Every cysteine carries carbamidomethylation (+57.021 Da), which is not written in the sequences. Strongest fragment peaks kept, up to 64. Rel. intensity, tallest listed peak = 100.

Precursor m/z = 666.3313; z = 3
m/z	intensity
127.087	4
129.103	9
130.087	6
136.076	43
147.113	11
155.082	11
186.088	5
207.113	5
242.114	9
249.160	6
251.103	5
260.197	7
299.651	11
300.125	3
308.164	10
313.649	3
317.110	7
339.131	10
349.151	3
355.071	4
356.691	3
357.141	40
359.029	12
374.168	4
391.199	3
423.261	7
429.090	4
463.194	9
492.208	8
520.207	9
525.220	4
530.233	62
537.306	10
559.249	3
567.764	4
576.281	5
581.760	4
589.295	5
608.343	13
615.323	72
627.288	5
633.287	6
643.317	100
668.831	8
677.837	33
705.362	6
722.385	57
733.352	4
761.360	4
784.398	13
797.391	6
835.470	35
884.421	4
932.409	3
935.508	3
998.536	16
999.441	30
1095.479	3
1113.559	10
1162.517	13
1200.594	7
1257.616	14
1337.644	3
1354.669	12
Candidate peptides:
1. GRDSNIPGSDYINANYIK (confidence 99%)
PTMs: none; Elemental formula: C86H133N25O30; Mass error: +3.5 ppm; Explained intensity: 80%; Cleavages seen: 13 of 17; Species: Homo sapiens; Precursor neutral mass: 1995.972 Da
Assigned peaks: [(127.087, "PG-CO internal"), (129.103, "y1-H2O"), (130.087, "y1-NH3"), (136.076, "imm(Y)"), (147.113, "y1"), (155.082, "PG internal"), (186.088, "NA internal"), (242.114, "PGS internal"), (260.197, "y2"), (313.649, "b6-NH3^2"), (317.110, "DSN internal"), (349.151, "ANY internal"), (357.141, "PGSD internal"), (391.199, "YIN internal"), (423.261, "y3"), (463.194, "NANY internal"), (520.207, "PGSDY internal"), (530.233, "b5"), (537.306, "y4"), (581.760, "b11^2"), (608.343, "y5"), (615.323, "a6"), (633.287, "PGSDYI internal"), (643.317, "b6"), (668.831, "y12-H2O^2"), (677.837, "y12^2"), (705.362, "y6-NH3"), (722.385, "y6"), (797.391, "b8"), (835.470, "y7"), (884.421, "b9"), (998.536, "y8"), (1113.559, "y9"), (1162.517, "b11"), (1200.594, "y10"), (1257.616, "y11"), (1337.644, "y12-NH3"), (1354.669, "y12")]

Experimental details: This sample is of Homo sapiens origin. These are HCD spectra.